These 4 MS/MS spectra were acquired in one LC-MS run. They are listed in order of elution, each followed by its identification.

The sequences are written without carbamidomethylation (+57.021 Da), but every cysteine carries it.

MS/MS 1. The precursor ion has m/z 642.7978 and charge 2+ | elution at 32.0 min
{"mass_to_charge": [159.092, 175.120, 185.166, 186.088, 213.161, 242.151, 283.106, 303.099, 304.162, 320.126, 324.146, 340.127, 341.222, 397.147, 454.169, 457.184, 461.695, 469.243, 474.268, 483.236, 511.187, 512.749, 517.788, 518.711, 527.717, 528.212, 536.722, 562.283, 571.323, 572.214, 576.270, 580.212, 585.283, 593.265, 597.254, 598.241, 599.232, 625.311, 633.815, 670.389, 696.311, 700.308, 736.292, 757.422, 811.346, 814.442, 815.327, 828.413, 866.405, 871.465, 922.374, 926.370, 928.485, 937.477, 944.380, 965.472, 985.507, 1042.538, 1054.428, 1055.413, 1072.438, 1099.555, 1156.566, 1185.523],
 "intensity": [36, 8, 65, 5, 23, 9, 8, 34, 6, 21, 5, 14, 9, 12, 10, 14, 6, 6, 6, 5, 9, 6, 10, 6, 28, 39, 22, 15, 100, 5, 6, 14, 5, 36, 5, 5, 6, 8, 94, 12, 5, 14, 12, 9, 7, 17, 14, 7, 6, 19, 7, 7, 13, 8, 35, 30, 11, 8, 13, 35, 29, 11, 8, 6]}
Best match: VLQEDKDHWD
Confidence: firm, 99%
Ions assigned: {"320.126": "y2", "457.184": "y3", "572.214": "y4", "700.308": "y5", "944.380": "y7", "1072.438": "y8", "536.722": "y8(2+)", "1185.523": "y9", "593.265": "y9(2+)", "213.161": "b2", "341.222": "b3", "828.413": "b7", "965.472": "b8", "483.236": "b8(2+)", "926.370": "y7-H2O", "1054.428": "y8-H2O", "1055.413": "y8-NH3", "527.717": "y8-H2O(2+)", "528.212": "y8-NH3(2+)", "185.166": "a2", "937.477": "a8", "242.151": "int LQ", "324.146": "int HW", "159.092": "imm W"}

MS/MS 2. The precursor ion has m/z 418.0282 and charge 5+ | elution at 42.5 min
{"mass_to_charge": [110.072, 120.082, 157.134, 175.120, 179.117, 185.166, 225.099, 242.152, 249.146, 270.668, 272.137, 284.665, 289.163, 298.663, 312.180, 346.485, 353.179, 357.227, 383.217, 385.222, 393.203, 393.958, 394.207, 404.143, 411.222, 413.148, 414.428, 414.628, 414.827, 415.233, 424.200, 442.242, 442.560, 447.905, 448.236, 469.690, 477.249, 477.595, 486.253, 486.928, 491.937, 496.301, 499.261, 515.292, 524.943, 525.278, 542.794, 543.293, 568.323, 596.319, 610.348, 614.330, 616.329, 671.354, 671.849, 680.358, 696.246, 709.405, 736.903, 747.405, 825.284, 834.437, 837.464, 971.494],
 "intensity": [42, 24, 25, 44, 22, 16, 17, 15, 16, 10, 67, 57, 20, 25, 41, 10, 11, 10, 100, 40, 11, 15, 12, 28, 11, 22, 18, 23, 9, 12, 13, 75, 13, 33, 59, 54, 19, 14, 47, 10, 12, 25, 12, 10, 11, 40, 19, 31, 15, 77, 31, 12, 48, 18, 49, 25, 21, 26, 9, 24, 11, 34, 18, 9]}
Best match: RDIGTAIQFLHSHNIAHR
Confidence: firm, 99%
Ions assigned: {"175.120": "y1", "312.180": "y2", "383.217": "y3", "496.301": "y4", "610.348": "y5", "747.405": "y6", "834.437": "y7", "971.494": "y8", "486.253": "y8(2+)", "542.794": "y9(2+)", "616.329": "y10(2+)", "411.222": "y10(3+)", "680.358": "y11(2+)", "736.903": "y12(2+)", "272.137": "b2", "385.222": "b3", "442.242": "b4", "543.293": "b5", "614.330": "b6", "477.249": "y8-H2O(2+)", "671.354": "y11-H2O(2+)", "671.849": "y11-NH3(2+)", "525.278": "b5-H2O", "596.319": "b6-H2O", "298.663": "b6-H2O(2+)", "709.405": "b7-H2O", "837.464": "b8-H2O", "357.227": "a3", "414.428": "parent-H2O(5+)", "414.628": "parent-NH3(5+)", "225.099": "int HS", "242.152": "int IQ", "110.072": "imm H", "120.082": "imm F", "414.827": "parent-NH3(5+) 13C"}

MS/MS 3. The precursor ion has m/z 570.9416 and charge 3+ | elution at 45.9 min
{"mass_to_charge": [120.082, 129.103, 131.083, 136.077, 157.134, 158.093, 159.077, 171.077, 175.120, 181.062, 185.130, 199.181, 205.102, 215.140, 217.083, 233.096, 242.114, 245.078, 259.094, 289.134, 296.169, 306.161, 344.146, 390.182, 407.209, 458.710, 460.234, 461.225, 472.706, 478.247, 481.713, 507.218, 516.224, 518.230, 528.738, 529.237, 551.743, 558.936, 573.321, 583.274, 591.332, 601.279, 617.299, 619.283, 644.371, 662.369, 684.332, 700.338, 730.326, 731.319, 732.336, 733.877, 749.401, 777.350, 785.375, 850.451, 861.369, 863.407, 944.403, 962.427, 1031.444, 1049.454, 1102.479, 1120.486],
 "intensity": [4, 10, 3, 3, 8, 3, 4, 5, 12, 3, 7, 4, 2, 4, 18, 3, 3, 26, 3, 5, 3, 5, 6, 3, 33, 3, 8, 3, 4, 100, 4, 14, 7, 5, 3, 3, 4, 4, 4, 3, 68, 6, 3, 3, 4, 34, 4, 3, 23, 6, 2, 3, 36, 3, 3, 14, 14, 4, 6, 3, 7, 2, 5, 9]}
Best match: DEVKEEMTSALATMR
Confidence: firm, 99%
Ions assigned: {"175.120": "y1", "306.161": "y2", "407.209": "y3", "478.247": "y4", "591.332": "y5", "296.169": "y5(2+)", "662.369": "y6", "749.401": "y7", "850.451": "y8", "684.332": "y12(2+)", "733.877": "y13(2+)", "245.078": "b2", "344.146": "b3", "601.279": "b5", "730.326": "b6", "861.369": "b7", "962.427": "b8", "481.713": "b8(2+)", "1049.454": "b9", "1120.486": "b10", "158.093": "y1-NH3", "289.134": "y2-NH3", "390.182": "y3-NH3", "460.234": "y4-H2O", "461.225": "y4-NH3", "573.321": "y5-H2O", "583.274": "b5-H2O", "944.403": "b8-H2O", "472.706": "b8-H2O(2+)", "1031.444": "b9-H2O", "516.224": "b9-H2O(2+)", "1102.479": "b10-H2O", "551.743": "b10-H2O(2+)", "217.083": "a2", "131.083": "int SA-CO", "157.134": "int AL-CO", "159.077": "int SA", "185.130": "int AL", "205.102": "int MT-CO", "233.096": "int MT", "259.094": "int EE", "518.230": "int KEEM"}

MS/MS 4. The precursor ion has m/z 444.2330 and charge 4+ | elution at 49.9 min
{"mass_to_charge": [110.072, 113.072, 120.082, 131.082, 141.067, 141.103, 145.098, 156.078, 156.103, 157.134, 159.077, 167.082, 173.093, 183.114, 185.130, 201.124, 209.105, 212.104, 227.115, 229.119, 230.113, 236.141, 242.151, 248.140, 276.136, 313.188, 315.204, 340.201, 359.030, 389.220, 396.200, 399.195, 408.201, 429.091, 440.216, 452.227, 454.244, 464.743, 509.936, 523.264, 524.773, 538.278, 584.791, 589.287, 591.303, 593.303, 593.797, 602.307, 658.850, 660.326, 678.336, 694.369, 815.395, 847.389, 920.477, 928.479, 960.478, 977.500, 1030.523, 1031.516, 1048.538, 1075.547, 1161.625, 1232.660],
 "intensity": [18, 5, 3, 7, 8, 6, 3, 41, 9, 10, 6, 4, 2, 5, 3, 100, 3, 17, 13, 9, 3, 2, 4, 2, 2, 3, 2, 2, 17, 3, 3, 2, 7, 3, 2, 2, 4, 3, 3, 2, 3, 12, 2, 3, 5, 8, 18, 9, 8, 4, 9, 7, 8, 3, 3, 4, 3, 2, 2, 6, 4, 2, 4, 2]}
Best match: DIGTAIQFLHSHNIAH
Confidence: firm, 99%
Ions assigned: {"156.078": "y1", "227.115": "y2", "340.201": "y3", "454.244": "y4", "591.303": "y5", "678.336": "y6", "815.395": "y7", "408.201": "y7(2+)", "928.479": "y8", "464.743": "y8(2+)", "1075.547": "y9", "538.278": "y9(2+)", "602.307": "y10(2+)", "658.850": "y11(2+)", "694.369": "y12(2+)", "229.119": "b2", "209.105": "y2-H2O", "660.326": "y6-H2O", "399.195": "y7-H2O(2+)", "593.303": "y10-H2O(2+)", "593.797": "y10-NH3(2+)", "440.216": "b5-H2O", "201.124": "a2", "131.082": "int GT-CO", "141.067": "int GT-H2O", "145.098": "int TA-CO", "157.134": "int AI-CO", "159.077": "int GT", "173.093": "int TA", "185.130": "int AI", "212.104": "int GTA-H2O", "230.113": "int GTA", "242.151": "int IQ", "248.140": "int QF-CO", "276.136": "int QF", "313.188": "int AIQ", "389.220": "int IQF", "452.227": "int SHNI", "110.072": "imm H", "120.082": "imm F"}

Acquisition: The sample analysed here came from Homo sapiens. Frag. method: HCD.